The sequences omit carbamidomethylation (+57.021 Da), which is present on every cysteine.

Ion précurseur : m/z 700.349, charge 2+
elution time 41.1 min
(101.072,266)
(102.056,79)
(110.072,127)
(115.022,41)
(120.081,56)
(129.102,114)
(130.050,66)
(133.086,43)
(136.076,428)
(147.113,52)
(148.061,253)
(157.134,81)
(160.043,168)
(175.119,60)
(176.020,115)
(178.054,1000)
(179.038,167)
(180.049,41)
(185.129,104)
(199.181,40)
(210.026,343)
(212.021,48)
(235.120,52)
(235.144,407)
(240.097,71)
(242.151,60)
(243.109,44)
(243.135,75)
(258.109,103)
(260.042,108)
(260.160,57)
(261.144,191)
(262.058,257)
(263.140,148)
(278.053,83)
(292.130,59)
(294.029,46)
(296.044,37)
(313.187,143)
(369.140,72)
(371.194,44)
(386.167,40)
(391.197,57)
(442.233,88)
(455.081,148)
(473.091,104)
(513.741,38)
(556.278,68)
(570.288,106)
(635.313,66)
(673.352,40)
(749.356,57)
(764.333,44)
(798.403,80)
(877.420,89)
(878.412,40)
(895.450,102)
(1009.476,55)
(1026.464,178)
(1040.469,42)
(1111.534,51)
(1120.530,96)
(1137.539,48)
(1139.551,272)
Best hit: VYQNPHTGELIE
Estimated probability: 99%
PTMs: none; Calculated monoisotopic mass: 1398.6779 Da; Explained intensity: 40%; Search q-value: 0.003; Residues the ladder does not order: V1-Y2, H6-E9
Assignments:
* 101.072 = imm. Q
* 102.056 = imm. E
* 110.072 = imm. H
* 130.050 = y1-H2O
* 136.076 = imm. Y
* 148.061 = y1
* 235.144 = a2
* 243.135 = y2-H2O
* 261.144 = y2
* 263.140 = b2
* 391.197 = b3
* 513.741 = b9(2+)
* 570.288 = b10(2+)
* 635.313 = int. PHTGEL
* 798.403 = y7
* 895.450 = y8
* 1026.464 = b9
* 1120.530 = y10-NH3
* 1137.539 = y10
* 1139.551 = b10

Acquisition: Cleaved with trypsin. Acquired on Q Exactive with HCD.